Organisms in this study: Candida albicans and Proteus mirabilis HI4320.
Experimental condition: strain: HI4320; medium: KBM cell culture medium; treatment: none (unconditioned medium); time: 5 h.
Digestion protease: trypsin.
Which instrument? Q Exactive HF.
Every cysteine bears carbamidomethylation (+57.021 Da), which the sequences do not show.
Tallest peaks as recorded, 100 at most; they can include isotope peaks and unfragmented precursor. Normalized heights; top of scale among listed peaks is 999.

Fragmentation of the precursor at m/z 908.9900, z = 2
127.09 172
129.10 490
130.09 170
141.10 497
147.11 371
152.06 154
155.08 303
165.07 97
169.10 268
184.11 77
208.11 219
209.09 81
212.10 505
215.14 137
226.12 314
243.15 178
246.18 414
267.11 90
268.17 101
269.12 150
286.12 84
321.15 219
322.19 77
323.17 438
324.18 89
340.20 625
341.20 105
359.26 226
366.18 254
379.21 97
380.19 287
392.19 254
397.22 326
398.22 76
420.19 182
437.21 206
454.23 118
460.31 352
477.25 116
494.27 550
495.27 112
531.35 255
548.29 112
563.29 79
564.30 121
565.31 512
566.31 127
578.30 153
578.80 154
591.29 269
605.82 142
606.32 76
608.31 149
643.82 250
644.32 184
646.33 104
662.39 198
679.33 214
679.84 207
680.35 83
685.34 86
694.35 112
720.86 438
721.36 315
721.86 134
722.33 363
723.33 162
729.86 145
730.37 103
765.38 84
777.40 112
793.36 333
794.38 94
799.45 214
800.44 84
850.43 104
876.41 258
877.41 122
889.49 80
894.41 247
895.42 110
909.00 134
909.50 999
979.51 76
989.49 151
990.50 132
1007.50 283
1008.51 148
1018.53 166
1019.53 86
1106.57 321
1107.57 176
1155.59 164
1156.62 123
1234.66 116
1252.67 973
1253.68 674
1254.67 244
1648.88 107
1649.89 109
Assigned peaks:
- 147.11: y1 +K
- 246.18: y2 +V
- 359.26: y3 +L
- 460.31: y4 +T
- 531.35: y5 +A
- 662.39: y6 +M
- 799.45: y7 +H
- 1252.67: y12
- 1648.88: y16
- 169.10: b2 +AP
- 226.12: b3 +G
- 323.17: b4 +P
- 437.21: b5 +N
- 565.31: b6 +K
- 889.49: b10
- 1018.53: b11 +E
- 1155.59: b12 +H
- 578.30: b12++
- 643.82: b13++ +M
- 679.33: b14++ +A
- 729.86: b15++ +T
- 129.10: y1-H2O
- 130.09: y1-NH3
- 1234.66: y12-H2O
- 208.11: b3-H2O
- 420.19: b5-NH3
- 380.19: b9-NH3++
- 720.86: b15-H2O++
- 777.40: b16-H2O++
- 141.10: a2
- 127.09: internal PG-CO
- 155.08: internal PG
- 184.11: internal PN-CO
- 212.10: internal PN
- 215.14: internal TL
- 243.15: internal NK
- 267.11: internal EH
- 269.12: internal GPN
- 340.20: internal PNK
- 366.18: internal PGPN
- 397.22: internal GPNK
- 494.27: internal PGPNK
- 591.29: internal PGGIEH
- 324.18: b4 M+1
- 341.20: internal PNK M+1
- 398.22: internal GPNK M+1
- 495.27: internal PGPNK M+1
- 566.31: b6 M+1
- 644.32: b13++ M+1
- 721.36: b15-H2O++ M+1
- 721.86: b15-H2O++ M+2
- 1019.53: b11 M+1
- 1253.68: y12 M+1
- 1254.67: y12 M+2
- 1649.89: y16 M+1
Ranking:
1) APGPNKPGGIEHMATLVK, probability 99%
Modifications: none
Error: -0.6 ppm
Explained intensity: 66%
Bond coverage: 13 of 17
Taxon: Proteus mirabilis